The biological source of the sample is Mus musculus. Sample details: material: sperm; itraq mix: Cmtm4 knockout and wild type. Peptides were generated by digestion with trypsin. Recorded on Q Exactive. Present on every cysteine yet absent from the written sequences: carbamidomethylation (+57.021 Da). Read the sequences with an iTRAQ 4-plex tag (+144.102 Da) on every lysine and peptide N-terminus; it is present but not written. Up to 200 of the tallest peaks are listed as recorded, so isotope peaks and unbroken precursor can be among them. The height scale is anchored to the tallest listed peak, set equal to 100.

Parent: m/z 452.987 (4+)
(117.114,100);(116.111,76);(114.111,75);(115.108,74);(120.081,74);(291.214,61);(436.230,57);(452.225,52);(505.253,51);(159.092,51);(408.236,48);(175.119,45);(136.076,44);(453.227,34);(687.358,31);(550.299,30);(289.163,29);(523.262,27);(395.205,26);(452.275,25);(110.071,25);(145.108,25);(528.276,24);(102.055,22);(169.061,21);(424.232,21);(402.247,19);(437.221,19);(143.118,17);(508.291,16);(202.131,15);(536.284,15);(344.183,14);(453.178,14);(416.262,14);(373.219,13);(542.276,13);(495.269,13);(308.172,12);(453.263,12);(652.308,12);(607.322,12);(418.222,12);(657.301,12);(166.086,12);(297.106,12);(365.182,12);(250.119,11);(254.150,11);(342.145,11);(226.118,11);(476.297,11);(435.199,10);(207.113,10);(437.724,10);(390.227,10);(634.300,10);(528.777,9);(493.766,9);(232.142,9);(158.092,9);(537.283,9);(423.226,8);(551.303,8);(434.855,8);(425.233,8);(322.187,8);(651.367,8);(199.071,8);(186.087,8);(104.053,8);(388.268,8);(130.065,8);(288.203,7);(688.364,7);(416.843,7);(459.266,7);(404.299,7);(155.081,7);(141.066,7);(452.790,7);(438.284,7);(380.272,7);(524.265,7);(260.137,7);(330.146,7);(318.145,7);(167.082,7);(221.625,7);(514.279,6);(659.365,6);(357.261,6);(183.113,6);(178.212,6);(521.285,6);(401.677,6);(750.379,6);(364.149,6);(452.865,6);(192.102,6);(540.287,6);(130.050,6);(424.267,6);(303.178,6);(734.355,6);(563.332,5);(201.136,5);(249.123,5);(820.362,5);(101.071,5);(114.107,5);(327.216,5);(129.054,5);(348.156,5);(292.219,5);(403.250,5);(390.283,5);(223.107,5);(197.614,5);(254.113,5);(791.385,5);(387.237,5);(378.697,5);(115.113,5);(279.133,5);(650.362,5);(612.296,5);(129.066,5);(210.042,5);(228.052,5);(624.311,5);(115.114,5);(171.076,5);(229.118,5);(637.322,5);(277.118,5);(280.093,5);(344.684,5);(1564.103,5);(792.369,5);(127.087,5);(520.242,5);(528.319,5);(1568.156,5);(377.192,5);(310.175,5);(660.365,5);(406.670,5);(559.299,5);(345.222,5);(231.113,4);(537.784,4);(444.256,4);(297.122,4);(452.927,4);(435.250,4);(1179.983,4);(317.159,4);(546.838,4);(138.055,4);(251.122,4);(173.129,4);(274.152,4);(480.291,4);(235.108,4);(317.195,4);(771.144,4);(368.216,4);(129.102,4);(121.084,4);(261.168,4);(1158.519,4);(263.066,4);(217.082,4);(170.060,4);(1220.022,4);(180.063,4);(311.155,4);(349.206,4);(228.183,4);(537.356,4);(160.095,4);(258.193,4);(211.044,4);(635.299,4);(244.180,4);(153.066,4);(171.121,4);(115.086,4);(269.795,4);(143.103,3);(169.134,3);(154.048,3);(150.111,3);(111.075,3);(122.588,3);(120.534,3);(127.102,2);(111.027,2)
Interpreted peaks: 101.071 immonium Q | 102.055 immonium E | 104.053 immonium M | 110.071 immonium H | 111.075 immonium H 13C | 114.107 tag reporter | 114.111 tag reporter | 115.108 tag reporter | 115.113 tag reporter | 115.114 tag reporter | 116.111 tag reporter | 117.114 tag reporter | 136.076 immonium Y | 145.108 tag ion | 159.092 immonium W | 160.095 immonium W 13C | 291.214 y1 | 292.219 y1 13C | 303.178 y4 2+ | 308.172 b1 | 344.183 b4 2+ | 344.684 b4 2+ 13C | 402.247 y2-NH3 | 403.250 y2-NH3 13C | 437.221 b5 2+ | 437.724 b5 2+ 13C | 459.266 y3-NH3 | 476.297 y3 | 493.766 b6 2+ | 524.265 internal-HWLS | 528.276 b7-H2O 2+ | 528.777 b7-H2O 2+ 13C | 550.299 b3 | 551.303 b3 13C | 659.365 a4 | 660.365 a4 13C | 687.358 b4 | 688.364 b4 13C
Match: YLEHWLSMEGQK
Assignment confidence: 0.99
Elemental formula: C77[13C]6H125N19[15N]2O22S; Monoisotopic mass: 1807.9171 Da; Share of listed intensity explained: 37%; Bond coverage: 8 of 11; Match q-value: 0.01; Source protein: Phosphoenolpyruvate carboxykinase [GTP], mitochondrial (Pck2, Q8BH04); Taxon: Mus musculus; Precursor neutral mass: 1807.919 Da